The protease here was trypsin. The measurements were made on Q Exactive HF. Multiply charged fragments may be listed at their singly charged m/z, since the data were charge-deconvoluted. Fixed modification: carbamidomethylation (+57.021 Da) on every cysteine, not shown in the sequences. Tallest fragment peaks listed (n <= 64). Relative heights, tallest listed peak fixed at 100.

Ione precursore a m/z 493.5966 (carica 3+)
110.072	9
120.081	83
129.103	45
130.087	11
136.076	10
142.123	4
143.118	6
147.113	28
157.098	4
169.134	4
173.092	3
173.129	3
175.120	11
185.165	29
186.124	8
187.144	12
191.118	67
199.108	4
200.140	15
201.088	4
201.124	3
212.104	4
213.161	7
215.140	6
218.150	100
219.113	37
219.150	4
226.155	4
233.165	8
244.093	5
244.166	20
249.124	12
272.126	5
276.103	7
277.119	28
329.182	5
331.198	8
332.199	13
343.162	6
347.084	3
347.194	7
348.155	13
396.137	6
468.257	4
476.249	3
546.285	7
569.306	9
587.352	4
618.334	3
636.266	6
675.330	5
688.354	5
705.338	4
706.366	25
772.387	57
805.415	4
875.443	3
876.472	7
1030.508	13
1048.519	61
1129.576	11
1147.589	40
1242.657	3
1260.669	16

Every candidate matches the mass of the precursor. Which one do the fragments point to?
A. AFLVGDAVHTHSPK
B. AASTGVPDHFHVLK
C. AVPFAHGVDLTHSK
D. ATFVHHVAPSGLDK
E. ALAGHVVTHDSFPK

Answer: A
b and y ions with a match: 12 for A, 1 for B, 1 for C, 2 for D and 2 for E.

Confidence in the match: very strong
Annotation:
120.081  imm(F)
191.118  a2
1048.519  y10
129.103  y1-H2O
1147.589  y11
219.113  b2
185.165  int(LV-CO)
147.113  y1
706.366  y6
244.166  y2
1260.669  y12
1030.508  y10-H2O
332.199  b3
1129.576  y11-H2O
130.087  y1-NH3
569.306  y5
110.072  imm(H)
331.198  y3
876.472  y8
213.161  int(LV)
343.162  int(VGDA)
688.354  y6-H2O
272.126  int(VGD)
244.093  int(GDA)
468.257  y4
226.155  y2-H2O
157.098  y3-H2O^2
1242.657  y12-H2O